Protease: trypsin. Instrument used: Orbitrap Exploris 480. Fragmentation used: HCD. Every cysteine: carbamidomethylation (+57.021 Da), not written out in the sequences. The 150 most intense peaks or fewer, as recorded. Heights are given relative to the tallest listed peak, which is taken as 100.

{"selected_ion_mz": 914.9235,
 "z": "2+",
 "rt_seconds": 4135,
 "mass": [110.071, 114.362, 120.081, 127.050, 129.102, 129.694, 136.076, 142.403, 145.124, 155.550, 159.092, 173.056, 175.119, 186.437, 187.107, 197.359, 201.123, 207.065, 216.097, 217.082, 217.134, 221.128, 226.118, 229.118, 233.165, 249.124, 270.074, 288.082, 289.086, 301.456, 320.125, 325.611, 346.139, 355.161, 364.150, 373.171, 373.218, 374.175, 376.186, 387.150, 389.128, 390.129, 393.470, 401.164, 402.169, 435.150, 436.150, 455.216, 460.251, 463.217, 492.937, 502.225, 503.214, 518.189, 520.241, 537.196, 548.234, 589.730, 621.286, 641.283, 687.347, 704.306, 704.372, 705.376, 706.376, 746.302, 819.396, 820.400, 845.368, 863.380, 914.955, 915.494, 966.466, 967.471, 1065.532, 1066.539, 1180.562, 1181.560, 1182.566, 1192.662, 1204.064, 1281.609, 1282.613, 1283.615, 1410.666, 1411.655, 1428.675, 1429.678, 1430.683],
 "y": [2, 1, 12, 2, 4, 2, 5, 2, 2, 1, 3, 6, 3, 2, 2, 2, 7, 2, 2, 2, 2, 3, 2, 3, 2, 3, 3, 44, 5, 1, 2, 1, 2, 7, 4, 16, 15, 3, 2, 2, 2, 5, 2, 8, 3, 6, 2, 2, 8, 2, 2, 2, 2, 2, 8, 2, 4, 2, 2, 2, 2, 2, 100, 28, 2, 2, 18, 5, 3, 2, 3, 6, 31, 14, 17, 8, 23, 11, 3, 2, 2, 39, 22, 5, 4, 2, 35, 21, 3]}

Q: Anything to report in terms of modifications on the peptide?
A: No, nothing to report.

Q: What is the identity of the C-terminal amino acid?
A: Arginine, symbol R.

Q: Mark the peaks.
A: 704.372 y6, 288.082 b3, 1281.609 y11, 1428.675 y12, 966.466 y8, 705.376 y6 13C, 1180.562 y10, 1282.613 y11 13C, 1429.678 y12 13C, 819.396 y7, 1065.532 y9, 373.171 a4, 373.218 y3, 967.471 y8 13C, 120.081 imm(F), 1181.560 y10 13C, 520.241 a5, 401.164 b4, 1066.539 y9 13C, 460.251 y4, 201.123 DI-CO internal, 173.056 b2, 820.400 y7 13C, 289.086 b3 13C, 1283.615 y11 13C2, 548.234 b5, 1410.666 y12-H2O, 364.150 FTD internal, 270.074 b3-H2O, 229.118 DI internal, 1430.683 y12 13C2, 249.124 FT internal, 845.368 b8-H2O, 221.128 FT-CO internal, 1182.566 y10 13C2, 402.169 b4 13C, 175.119 y1, 374.175 a4 13C, 376.186 DIF internal, 346.139 FTD-H2O internal, 863.380 b8, 687.347 y6-NH3, 746.302 b7-H2O, 463.217 FTDV internal, 706.376 y6 13C2, 217.082 TD internal

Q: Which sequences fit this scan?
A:
#1 GDDIFTDVFDPFSPTR, very strong

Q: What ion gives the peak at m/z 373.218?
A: The m/z 373.218 peak is y3, meaning the last 3 residues (PTR), charge 1+.

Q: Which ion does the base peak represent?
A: Assignment for m/z 704.372: y6, i.e. the last 6 residues (PFSPTR), charge 1+.

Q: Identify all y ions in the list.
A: y1, y3, y4, y6, y7, y8, y9, y10, y11 and y12.